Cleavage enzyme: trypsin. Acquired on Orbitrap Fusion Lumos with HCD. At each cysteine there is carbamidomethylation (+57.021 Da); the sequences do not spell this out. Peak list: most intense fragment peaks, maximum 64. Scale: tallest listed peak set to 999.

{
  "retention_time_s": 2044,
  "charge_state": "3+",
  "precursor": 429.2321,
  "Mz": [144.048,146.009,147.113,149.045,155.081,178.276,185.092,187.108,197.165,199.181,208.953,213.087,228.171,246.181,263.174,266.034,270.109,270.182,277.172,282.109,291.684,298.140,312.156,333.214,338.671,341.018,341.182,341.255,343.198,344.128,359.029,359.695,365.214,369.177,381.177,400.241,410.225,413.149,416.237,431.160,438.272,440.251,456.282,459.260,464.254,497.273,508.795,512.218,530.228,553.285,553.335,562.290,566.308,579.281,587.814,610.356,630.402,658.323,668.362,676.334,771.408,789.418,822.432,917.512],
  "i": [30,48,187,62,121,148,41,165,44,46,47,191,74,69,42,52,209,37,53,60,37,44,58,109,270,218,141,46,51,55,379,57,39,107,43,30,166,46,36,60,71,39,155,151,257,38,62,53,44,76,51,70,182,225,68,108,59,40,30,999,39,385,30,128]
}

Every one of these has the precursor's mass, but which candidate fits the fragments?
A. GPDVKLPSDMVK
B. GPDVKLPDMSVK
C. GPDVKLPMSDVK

B
Ion types: b and y; matched: 15 for A, 18 for B and 15 for C.

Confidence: almost certain, 99%
Fragment assignments:
| m/z | ion |
|---|---|
| 147.113 | y1 |
| 155.081 | b2 |
| 185.092 | internal PD-CO |
| 187.108 | internal SV |
| 213.087 | internal PD |
| 228.171 | y2-H2O |
| 246.181 | y2 |
| 270.109 | b3 |
| 312.156 | internal PDV |
| 333.214 | y3 |
| 338.671 | y6++ |
| 341.182 | a4 |
| 341.255 | internal VKL |
| 343.198 | internal DVK |
| 344.128 | internal PDM |
| 369.177 | b4 |
| 410.225 | y11+++ |
| 431.160 | internal PDMS |
| 440.251 | internal PDVK |
| 456.282 | internal DVKL |
| 459.260 | y8++ |
| 464.254 | y4 |
| 497.273 | b5 |
| 508.795 | y9++ |
| 530.228 | internal PDMSV |
| 553.335 | internal PDVKL |
| 566.308 | y10++ |
| 579.281 | y5 |
| 610.356 | b6 |
| 658.323 | y6-H2O |
| 676.334 | y6 |
| 771.408 | y7-H2O |
| 789.418 | y7 |
| 822.432 | b8 |
| 917.512 | y8 |